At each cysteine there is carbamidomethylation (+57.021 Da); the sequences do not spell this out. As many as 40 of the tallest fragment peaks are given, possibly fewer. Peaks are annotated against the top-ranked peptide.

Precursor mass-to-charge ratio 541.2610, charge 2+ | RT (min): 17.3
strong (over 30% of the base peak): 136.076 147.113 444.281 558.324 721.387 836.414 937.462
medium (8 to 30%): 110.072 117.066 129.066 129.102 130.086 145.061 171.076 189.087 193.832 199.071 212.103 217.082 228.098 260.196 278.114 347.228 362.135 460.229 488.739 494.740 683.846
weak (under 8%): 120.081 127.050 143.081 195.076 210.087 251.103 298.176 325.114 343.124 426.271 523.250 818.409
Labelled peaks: 147.113 (y1 +K), 260.196 (y2 +L), 347.228 (y3 +S), 444.281 (y4 +P), 558.324 (y5 +N), 721.387 (y6 +Y), 836.414 (y7 +N(deam)), 937.462 (y8 +T), 145.061 (b2 +GS), 129.102 (y1-H2O), 130.086 (y1-NH3), 426.271 (y4-H2O), 818.409 (y7-H2O), 460.229 (y8-H2O^2), 127.050 (b2-H2O), 228.098 (b3-H2O), 343.124 (b4-H2O), 117.066 (a2), 171.076 (internal ST-H2O), 189.087 (internal ST), 199.071 (internal TN(deam)-H2O), 212.103 (internal NP), 217.082 (internal TN(deam)), 278.114 (internal YN), 298.176 (internal PSL), 136.076 (imm. Y)
What it could be: {"GSTN(deam)YNPSLK": "99%"}
PTMs: deamidation on N4
Error: -1.2 ppm
Bond coverage: 8 of 9
Measured neutral mass: 1080.507 Da
Order taken from the database: G1-S2

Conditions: The sample was sourced from Homo sapiens. Fragmented using HCD.